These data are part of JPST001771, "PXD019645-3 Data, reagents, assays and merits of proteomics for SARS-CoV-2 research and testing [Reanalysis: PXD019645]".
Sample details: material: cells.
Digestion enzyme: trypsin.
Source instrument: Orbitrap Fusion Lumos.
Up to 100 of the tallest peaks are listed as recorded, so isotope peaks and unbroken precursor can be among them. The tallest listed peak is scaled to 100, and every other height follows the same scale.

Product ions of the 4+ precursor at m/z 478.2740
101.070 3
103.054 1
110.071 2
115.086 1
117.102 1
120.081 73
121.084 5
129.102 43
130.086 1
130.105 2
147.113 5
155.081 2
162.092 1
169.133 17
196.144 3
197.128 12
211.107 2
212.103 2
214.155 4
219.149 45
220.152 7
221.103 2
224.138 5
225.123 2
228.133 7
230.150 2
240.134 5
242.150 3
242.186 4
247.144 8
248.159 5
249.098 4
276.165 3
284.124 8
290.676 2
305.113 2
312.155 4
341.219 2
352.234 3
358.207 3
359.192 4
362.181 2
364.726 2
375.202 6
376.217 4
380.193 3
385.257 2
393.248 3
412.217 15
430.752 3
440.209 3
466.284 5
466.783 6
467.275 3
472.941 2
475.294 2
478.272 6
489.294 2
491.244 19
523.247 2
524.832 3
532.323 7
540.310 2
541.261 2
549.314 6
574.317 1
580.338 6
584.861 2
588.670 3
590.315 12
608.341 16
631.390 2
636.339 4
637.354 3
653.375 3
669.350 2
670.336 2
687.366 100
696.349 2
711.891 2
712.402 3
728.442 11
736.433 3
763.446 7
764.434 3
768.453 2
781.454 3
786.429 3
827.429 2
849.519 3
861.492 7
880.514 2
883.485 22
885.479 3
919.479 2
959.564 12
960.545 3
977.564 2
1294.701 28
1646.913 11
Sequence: FVQLKPGEKPVPVDQTK, probability 99%
PTMs: none | Theoretical neutral mass: 1909.0673 Da | Explained intensity: 74% | Cleavages seen: 12 of 16 | Precursor neutral mass: 1909.067 Da
Labelled peaks:
m/z 101.070: imm(Q)
m/z 120.081: imm(F)
m/z 121.084: imm(F) isotope
m/z 129.102: y1-H2O
m/z 130.086: y1-NH3
m/z 130.105: y1-H2O isotope
m/z 147.113: y1
m/z 155.081: int PG
m/z 169.133: int PV-CO
m/z 197.128: int PV
m/z 214.155: int QL-CO
m/z 219.149: a2
m/z 220.152: a2 isotope
m/z 228.133: int VQ
m/z 230.150: y2-H2O
m/z 242.150: int QL
m/z 242.186: int LK
m/z 247.144: b2
m/z 248.159: y2
m/z 284.124: int PGE
m/z 312.155: int PVD
m/z 341.219: int VQL
m/z 358.207: y3-H2O
m/z 359.192: y3-NH3
m/z 375.202: b3
m/z 376.217: y3
m/z 393.248: int PVPV
m/z 412.217: int KPGE
m/z 478.272: precursor++++
m/z 491.244: y4
m/z 541.261: int PVDQT
m/z 588.670: b16+++
m/z 590.315: y5
m/z 608.341: int PGEKPV
m/z 669.350: y6-H2O
m/z 670.336: y6-NH3
m/z 687.366: y6
m/z 711.891: y13++
m/z 768.453: y14++
m/z 786.429: y7
m/z 883.485: y8
m/z 1294.701: y12
m/z 1646.913: y15-NH3